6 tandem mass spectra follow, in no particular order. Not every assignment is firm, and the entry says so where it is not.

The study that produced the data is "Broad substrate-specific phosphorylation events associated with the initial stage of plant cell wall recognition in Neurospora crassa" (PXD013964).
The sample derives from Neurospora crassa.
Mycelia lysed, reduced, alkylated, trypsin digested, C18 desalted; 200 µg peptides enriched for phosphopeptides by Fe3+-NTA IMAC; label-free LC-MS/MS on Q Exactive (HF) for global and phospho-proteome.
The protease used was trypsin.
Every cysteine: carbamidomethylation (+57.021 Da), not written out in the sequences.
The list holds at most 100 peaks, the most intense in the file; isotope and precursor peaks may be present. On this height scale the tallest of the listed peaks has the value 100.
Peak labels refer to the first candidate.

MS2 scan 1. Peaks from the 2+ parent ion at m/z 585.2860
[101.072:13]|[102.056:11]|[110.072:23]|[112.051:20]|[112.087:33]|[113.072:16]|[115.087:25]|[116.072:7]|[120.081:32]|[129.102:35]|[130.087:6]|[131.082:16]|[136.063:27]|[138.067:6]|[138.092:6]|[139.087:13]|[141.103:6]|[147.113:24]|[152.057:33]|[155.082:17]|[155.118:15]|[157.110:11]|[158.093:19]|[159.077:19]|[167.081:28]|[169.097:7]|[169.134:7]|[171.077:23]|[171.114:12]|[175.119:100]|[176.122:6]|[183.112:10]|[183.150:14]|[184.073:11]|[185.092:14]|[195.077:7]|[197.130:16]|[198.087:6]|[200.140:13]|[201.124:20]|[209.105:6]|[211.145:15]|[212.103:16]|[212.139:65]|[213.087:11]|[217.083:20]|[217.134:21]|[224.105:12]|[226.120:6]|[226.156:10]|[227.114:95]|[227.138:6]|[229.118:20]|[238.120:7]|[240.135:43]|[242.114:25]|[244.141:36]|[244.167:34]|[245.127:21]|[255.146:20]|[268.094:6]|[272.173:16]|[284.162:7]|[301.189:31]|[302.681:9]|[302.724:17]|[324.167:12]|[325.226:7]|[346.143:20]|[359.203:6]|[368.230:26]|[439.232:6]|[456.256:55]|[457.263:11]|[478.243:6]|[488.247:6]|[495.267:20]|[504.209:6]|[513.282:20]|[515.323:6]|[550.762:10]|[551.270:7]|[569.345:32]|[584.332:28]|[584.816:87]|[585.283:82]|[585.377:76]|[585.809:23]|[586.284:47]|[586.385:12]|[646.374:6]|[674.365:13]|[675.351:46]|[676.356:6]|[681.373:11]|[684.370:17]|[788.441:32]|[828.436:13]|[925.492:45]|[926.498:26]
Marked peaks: 147.113 [y1]; 244.167 [y2]; 301.189 [y3]; 515.323 [y5]; 675.351 [y6]; 788.441 [y7]; 129.102 [y1-H2O]; 130.087 [y1-NH3]; 226.156 [y2-H2O]; 227.138 [y2-NH3]; 171.077 [b2-H3PO4]; 284.162 [b3-H3PO4]; 828.436 [b8-H3PO4]; 925.492 [b9-H3PO4]; 676.356 [y6 isotope]; 926.498 [b9-H3PO4 isotope]
Peptide: TS(ph)IICTIGPK
Match confidence: fairly confident
Alternatives: T(ph)SIICTIGPK - doubtful
Chemical formula: C47H85N12O18PS
Monoisotopic mass: 1168.5563 Da
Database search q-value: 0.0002
Observed mass: 1168.557 Da

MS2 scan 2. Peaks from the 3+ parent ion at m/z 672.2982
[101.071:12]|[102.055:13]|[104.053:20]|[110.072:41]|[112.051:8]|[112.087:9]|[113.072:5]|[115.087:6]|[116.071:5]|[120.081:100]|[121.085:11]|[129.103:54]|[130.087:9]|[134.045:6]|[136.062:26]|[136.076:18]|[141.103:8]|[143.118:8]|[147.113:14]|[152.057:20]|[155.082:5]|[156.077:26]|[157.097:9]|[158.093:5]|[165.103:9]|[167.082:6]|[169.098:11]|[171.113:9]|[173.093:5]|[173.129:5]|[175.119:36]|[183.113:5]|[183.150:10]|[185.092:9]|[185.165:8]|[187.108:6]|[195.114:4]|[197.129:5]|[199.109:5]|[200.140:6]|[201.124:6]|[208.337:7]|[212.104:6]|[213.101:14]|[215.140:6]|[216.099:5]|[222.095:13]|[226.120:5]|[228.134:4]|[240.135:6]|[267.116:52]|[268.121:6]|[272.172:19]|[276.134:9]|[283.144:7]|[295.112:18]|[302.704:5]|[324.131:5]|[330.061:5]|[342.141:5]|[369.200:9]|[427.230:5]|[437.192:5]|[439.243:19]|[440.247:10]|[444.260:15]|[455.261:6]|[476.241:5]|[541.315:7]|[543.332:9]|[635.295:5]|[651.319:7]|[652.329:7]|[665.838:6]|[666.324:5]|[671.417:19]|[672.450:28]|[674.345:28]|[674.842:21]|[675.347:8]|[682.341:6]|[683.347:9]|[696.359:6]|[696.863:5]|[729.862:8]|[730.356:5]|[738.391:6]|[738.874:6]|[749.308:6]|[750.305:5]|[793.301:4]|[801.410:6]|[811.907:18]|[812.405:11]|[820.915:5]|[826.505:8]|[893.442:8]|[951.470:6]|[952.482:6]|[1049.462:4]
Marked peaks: 175.119 [y1]; 444.260 [y4]; 543.332 [y5]; 272.172 [y5++]; 801.410 [y7]; 295.112 [b2]; 158.093 [y1-NH3]; 165.103 [y3-H2O++]; 427.230 [y4-NH3]; 674.345 [y12-H3PO4++]; 811.907 [y14-H3PO4++]; 893.442 [y15-H3PO4++]; 267.116 [a2]; 101.071 [imm. Q]; 102.055 [imm. E]; 104.053 [imm. M]; 110.072 [imm. H]; 112.087 [imm. R-NH3]; 120.081 [imm. F]; 136.076 [imm. Y]; 121.085 [imm. F isotope]; 268.121 [a2 isotope]; 674.842 [y12-H3PO4++ isotope]; 675.347 [y12-H3PO4++ 2nd isotope]; 812.405 [y14-H3PO4++ isotope]
Peptide: MYFQPSRS(ph)HEEVPTAR
Match confidence: tentative
Alternatives: MYFQPS(ph)RSHEEVPTAR - tentative
Observed mass: 2013.873 Da

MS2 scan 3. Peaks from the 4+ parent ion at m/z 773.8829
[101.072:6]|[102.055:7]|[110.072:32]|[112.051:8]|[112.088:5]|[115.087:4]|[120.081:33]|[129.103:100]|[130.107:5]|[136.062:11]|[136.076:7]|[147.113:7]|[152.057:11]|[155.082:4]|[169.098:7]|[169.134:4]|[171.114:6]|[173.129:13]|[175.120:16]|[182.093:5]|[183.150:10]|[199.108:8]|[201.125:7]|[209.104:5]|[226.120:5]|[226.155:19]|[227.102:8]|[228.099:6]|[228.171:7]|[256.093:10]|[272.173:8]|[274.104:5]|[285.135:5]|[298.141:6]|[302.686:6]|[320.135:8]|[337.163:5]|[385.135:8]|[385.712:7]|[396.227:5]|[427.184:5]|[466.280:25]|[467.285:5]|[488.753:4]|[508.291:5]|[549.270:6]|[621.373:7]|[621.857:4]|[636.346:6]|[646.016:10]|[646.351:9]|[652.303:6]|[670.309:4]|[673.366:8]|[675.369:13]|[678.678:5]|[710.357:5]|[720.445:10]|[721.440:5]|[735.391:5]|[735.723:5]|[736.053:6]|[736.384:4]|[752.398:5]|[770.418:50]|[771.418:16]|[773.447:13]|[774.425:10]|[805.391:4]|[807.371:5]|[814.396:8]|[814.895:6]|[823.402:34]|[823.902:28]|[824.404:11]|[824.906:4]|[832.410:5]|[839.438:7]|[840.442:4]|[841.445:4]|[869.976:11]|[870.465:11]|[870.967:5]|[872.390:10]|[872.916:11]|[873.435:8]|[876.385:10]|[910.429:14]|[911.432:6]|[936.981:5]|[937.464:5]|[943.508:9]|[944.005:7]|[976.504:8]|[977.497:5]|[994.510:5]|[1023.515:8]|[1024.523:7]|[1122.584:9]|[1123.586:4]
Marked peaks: 175.120 [y1]; 673.366 [y6]; 770.418 [y7]; 385.712 [y7++]; 872.390 [y15++]; 274.104 [b3]; 910.429 [b9]; 1023.515 [b10]; 1122.584 [b11]; 675.369 [b13++]; 839.438 [y8-H3PO4]; 976.504 [y9-H3PO4]; 488.753 [y9-H3PO4++]; 710.357 [y13-H3PO4++]; 823.402 [y15-H3PO4++]; 936.981 [y17-H3PO4++]; 256.093 [b3-H2O]; 385.135 [b4-H2O]; 943.508 [b18-H2O++]; 298.141 [PEA internal]; 396.227 [PANL internal]; 427.184 [PEAE internal]; 508.291 [PKPAN internal]; 621.373 [PKPANL internal]; 670.309 [PEAEKD internal]; 102.055 [imm. E]; 110.072 [imm. H]; 112.088 [imm. R-NH3]; 771.418 [y7 isotope]; 823.902 [y15-H3PO4++ isotope]; 824.404 [y15-H3PO4++ 2nd isotope]; 824.906 [y15-H3PO4++ 3rd isotope]; 840.442 [y8-H3PO4 isotope]; 841.445 [y8-H3PO4 2nd isotope]; 911.432 [b9 isotope]; 944.005 [b18-H2O++ isotope]; 1024.523 [b10 isotope]; 1123.586 [b11 isotope]
Peptide: DGTEPKPANLVKVPEAEKDHS(ph)PPTVNSR
Match confidence: confident
Chemical formula: C129H211N38O48P
Monoisotopic mass: 3091.4976 Da
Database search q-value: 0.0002
Observed mass: 3091.502 Da

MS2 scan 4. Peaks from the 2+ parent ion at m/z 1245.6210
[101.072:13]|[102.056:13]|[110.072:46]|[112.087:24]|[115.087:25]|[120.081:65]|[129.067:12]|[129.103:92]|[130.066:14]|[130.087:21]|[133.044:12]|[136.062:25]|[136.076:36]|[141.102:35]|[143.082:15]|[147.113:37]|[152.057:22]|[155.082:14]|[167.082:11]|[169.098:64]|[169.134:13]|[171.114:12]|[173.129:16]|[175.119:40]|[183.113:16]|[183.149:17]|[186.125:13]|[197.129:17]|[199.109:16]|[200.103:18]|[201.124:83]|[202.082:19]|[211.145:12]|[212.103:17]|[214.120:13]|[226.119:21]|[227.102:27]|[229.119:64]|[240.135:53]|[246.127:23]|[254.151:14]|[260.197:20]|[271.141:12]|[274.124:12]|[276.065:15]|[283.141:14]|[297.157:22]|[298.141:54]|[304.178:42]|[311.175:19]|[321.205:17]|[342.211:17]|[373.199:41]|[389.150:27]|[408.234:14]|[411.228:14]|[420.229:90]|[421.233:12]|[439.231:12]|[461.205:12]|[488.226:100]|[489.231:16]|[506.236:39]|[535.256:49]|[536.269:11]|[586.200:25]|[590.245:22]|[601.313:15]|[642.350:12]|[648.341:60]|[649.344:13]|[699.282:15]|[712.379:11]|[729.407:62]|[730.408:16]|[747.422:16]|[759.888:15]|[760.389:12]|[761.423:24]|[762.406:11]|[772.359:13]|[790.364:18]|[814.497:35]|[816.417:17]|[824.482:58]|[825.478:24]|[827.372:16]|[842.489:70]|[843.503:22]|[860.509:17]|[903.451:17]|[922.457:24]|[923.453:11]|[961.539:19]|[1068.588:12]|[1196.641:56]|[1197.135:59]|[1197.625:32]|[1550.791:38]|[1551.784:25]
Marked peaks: 147.113 [y1]; 260.197 [y2]; 420.229 [y3]; 535.256 [y4]; 648.341 [y5]; 761.423 [y6]; 961.539 [y8]; 1550.791 [y13]; 304.178 [b2]; 586.200 [b4]; 699.282 [b5]; 827.372 [b6]; 129.103 [y1-H2O]; 130.087 [y1-NH3]; 373.199 [b3-H3PO4]; 488.226 [b4-H3PO4]; 601.313 [b5-H3PO4]; 729.407 [b6-H3PO4]; 842.489 [b7-H3PO4]; 922.457 [b7-H2O]; 1068.588 [b9-H3PO4]; 759.888 [b13-H3PO4++]; 816.417 [b14-H3PO4++]; 1196.641 [p-H3PO4++]; 298.141 [PEA internal]; 389.150 [LDC internal]; 461.205 [PEAY internal]; 590.245 [PEAYE internal]; 102.056 [imm. E]; 112.087 [imm. R-NH3]; 120.081 [imm. F]; 133.044 [imm. C(cam)]; 136.076 [imm. Y]; 421.233 [y3 isotope]; 489.231 [b4-H3PO4 isotope]; 649.344 [y5 isotope]; 730.408 [b6-H3PO4 isotope]; 760.389 [b13-H3PO4++ isotope]; 923.453 [b7-H2O isotope]; 1197.135 [p-H3PO4++ isotope]; 1551.784 [y13 isotope]
Peptide: RFS(ph)DLKIPEAYESLILDCLK
Match confidence: confident
Chemical formula: C109H177N26O36PS
Monoisotopic mass: 2489.2277 Da
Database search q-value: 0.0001
Observed mass: 2489.227 Da

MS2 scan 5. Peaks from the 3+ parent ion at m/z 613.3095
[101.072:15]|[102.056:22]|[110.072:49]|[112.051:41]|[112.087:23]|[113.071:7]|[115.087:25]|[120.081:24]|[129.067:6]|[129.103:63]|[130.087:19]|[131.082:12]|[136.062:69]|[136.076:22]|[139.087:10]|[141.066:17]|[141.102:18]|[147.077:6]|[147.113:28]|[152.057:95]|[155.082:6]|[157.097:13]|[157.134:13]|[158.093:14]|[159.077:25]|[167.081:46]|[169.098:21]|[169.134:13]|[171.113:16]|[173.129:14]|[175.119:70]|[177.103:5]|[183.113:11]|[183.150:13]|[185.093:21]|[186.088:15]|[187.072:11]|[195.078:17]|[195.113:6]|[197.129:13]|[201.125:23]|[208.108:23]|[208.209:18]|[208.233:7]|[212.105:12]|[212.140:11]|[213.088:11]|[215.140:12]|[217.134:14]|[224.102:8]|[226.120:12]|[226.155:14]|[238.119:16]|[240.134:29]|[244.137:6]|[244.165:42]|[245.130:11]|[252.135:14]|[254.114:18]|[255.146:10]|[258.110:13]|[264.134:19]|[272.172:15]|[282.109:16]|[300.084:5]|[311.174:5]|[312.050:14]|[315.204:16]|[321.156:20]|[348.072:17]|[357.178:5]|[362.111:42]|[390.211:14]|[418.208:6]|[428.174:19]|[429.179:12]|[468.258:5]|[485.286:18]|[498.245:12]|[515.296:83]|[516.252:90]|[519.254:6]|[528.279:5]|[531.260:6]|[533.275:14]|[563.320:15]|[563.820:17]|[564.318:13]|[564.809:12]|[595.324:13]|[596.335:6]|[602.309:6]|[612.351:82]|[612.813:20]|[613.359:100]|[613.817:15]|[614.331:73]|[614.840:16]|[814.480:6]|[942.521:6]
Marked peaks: 147.113 [y1]; 315.204 [y3]; 814.480 [y7]; 515.296 [y9++]; 159.077 [b2]; 129.103 [y1-H2O]; 130.087 [y1-NH3]; 201.125 [y2-NH3]; 141.066 [b2-H2O]; 240.134 [b3-H2O]; 131.082 [a2]; 101.072 [imm. Q]; 102.056 [imm. E]; 112.087 [imm. R-NH3]
Peptide: GTVLS(ph)PSSSQETLRPAK
Match confidence: tentative
Alternatives: GTVLSPS(ph)SSQETLRPAK - doubtful; GTVLSPSS(ph)SQETLRPAK - doubtful
Observed mass: 1836.907 Da

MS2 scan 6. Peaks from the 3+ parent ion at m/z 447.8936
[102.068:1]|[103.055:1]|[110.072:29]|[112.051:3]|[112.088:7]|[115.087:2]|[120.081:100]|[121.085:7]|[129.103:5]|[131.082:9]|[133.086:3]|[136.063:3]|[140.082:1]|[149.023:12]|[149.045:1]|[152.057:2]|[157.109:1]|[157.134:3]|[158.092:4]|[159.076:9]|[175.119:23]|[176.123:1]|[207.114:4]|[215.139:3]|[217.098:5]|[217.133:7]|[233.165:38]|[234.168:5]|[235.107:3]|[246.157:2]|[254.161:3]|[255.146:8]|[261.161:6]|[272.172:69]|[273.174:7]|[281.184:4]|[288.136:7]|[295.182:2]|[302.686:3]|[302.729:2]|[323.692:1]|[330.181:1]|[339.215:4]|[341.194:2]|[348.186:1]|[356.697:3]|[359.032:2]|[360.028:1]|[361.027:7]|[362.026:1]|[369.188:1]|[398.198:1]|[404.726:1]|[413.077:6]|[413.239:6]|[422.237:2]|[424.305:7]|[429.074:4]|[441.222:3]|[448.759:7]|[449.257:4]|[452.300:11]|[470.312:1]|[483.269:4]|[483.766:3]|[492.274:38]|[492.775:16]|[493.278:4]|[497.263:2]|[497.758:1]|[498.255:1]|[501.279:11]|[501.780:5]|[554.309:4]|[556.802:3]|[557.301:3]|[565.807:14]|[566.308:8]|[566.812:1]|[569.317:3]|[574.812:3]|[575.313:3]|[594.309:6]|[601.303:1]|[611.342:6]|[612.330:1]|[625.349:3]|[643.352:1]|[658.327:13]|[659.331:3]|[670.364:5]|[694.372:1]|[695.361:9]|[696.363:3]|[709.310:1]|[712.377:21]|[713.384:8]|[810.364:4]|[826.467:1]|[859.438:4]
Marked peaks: 175.119 [y1]; 272.172 [y2]; 709.310 [y6]; 810.364 [y7]; 261.161 [b2]; 348.186 [b3]; 157.109 [y1-H2O]; 158.092 [y1-NH3]; 254.161 [y2-H2O]; 255.146 [y2-NH3]; 341.194 [y3-H3PO4]; 554.309 [y5-H3PO4]; 611.342 [y6-H3PO4]; 712.377 [y7-H3PO4]; 356.697 [y7-H3PO4++]; 413.239 [y8-H3PO4++]; 492.274 [y10-H3PO4++]; 565.807 [y11-H3PO4++]; 330.181 [b3-H2O]; 233.165 [a2]; 131.082 [SA-CO internal]; 159.076 [SA internal]; 207.114 [FS-CO internal]; 215.139 [LT internal]; 217.098 [FS-H2O internal]; 235.107 [FS internal]; 112.088 [imm. R-NH3]; 120.081 [imm. F]; 121.085 [imm. F isotope]; 176.123 [y1 isotope]; 234.168 [a2 isotope]; 273.174 [y2 isotope]; 492.775 [y10-H3PO4++ isotope]; 493.278 [y10-H3PO4++ 2nd isotope]; 566.308 [y11-H3PO4++ isotope]; 566.812 [y11-H3PO4++ 2nd isotope]; 713.384 [y7-H3PO4 isotope]
Peptide: LFSALTGGRS(ph)PR
Match confidence: confident
Chemical formula: C55H93N18O19P
Monoisotopic mass: 1340.6602 Da
Observed mass: 1340.659 Da